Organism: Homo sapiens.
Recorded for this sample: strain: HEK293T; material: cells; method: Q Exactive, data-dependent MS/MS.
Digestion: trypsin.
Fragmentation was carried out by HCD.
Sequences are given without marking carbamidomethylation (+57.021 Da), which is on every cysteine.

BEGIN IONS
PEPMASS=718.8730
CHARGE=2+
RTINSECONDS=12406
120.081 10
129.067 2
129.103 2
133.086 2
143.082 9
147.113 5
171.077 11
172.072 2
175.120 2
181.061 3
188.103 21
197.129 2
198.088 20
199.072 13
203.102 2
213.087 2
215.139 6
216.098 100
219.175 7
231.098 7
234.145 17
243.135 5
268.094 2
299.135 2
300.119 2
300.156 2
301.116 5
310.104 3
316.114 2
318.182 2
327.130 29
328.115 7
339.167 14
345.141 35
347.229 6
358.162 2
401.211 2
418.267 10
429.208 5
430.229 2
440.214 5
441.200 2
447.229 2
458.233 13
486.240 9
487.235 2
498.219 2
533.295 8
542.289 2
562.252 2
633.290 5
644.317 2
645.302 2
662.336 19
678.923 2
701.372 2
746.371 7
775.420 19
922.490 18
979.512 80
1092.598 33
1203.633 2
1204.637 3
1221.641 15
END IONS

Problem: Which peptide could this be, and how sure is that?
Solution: {"NTEIGFLQ(deam)DALSK": 0.90}

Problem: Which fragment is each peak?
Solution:
m/z 216.098: b2+
m/z 979.512: y9+
m/z 345.141: b3+
m/z 1092.598: y10+
m/z 327.130: b3-H2O+
m/z 188.103: a2+
m/z 198.088: b2-H2O+
m/z 775.420: y7+
m/z 662.336: y6+
m/z 922.490: y8+
m/z 234.145: y2+
m/z 1221.641: y11+
m/z 199.072: b2-NH3+
m/z 418.267: y4+
m/z 120.081: imm(F)
m/z 533.295: y5+
m/z 328.115: b3-NH3+
m/z 231.098: int(TE)
m/z 347.229: y3+
m/z 215.139: int(EI-CO)
m/z 147.113: y1+
m/z 440.214: b4-H2O+
m/z 243.135: int(EI)
m/z 498.219: b5-NH3+
m/z 300.156: int(EIG)
m/z 129.103: y1-H2O+
m/z 441.200: b4-NH3+
m/z 318.182: int(IGF)
m/z 213.087: int(TE-H2O)
m/z 358.162: int(LQ(deam)D)
m/z 1203.633: y11-H2O+
m/z 316.114: int(Q(deam)DA)
m/z 203.102: int(TE-CO)

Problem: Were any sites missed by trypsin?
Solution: Missed cleavages: none.

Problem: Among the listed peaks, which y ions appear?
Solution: y1, y2, y3, y4, y5, y6, y7, y8, y9, y10 and y11.

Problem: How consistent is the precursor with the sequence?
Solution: That is an error of +8.3 ppm, since the calculated m/z is 718.8670.

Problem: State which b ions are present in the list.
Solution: b2 and b3.